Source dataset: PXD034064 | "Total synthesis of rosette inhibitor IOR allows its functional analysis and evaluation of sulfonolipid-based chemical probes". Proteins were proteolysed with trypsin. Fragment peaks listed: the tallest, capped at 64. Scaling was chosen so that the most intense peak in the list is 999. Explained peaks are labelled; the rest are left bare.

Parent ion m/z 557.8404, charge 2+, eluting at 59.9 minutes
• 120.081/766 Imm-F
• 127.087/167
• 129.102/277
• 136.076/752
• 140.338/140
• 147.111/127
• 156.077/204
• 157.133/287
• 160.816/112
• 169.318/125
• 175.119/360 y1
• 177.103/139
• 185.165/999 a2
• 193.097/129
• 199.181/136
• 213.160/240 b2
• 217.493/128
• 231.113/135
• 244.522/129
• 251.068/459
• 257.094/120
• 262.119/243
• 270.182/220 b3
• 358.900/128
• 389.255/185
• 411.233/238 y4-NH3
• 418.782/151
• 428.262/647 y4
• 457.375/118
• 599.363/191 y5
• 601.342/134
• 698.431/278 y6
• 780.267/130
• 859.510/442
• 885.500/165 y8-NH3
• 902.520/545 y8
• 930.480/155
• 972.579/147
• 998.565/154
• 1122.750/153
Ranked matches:
* VLGFVK[Carbamyl]PGVR [0.90]
Calculated monoisotopic mass: 1113.6659 Da; Error: +0.3 ppm; Matched intensity: 45%; Cleavages seen: 6 of 9; Protein: Xaa-Pro aminopeptidase (pepP, A0A918UXN4); Protein positions: 201-210; Observed mass: 1113.666 Da